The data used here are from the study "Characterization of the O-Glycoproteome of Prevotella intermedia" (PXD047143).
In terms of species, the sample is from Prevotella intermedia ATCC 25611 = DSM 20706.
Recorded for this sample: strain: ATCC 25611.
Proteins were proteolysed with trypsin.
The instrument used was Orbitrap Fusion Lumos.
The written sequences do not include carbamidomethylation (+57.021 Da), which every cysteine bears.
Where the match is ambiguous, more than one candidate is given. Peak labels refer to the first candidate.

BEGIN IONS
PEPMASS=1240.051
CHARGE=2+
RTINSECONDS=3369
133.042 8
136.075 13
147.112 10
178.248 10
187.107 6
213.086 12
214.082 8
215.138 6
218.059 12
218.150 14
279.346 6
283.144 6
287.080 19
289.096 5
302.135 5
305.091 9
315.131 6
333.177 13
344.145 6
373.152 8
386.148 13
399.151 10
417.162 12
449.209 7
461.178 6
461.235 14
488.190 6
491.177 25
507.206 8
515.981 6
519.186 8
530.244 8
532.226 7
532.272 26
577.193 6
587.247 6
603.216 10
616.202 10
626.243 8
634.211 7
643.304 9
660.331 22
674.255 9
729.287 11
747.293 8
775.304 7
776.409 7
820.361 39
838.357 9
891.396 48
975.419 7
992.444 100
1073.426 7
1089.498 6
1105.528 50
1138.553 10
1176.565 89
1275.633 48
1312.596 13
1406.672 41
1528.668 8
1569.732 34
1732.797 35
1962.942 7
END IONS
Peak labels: imm C(cam) 133.042, imm Y 136.075, y_1 147.112, internal-SV 187.107, internal-IT 215.138, b_2 218.059, y_2 218.150, b_3-H2O 287.080, internal-CQ 289.096, internal-SVD 302.135, b_3 305.091, internal-AQD 315.131, y_3 333.177, internal-DDI 344.145, b_4-H2O 386.148, internal-SVDD 417.162, internal-TACQ 461.178, y_4 461.235, internal-CQAQ 488.190, internal-DDIY 507.206, b_5 519.186, y_5 532.272, b_6-H2O 616.202, b_6 634.211, y_6-NH3 643.304, y_6 660.331, b_7-H2O 729.287, b_7 747.293, y_7 820.361, y_8 891.396, y_9-NH3 975.419, y_9 992.444, b_9 1073.426, y_10 1105.528, y_11 1176.565, y_12 1275.633, y_13 1406.672, y_14 1569.732, y_15 1732.797
Proposed peptides:
#1 GCSVDDIYYMVAITACQAQDAK: 99%
PTMs: only the fixed ones; Formula: C104H163N27O37S3; Cleavages seen: 19 of 21; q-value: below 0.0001; Residues the ladder does not order: G1-C2, V4-D5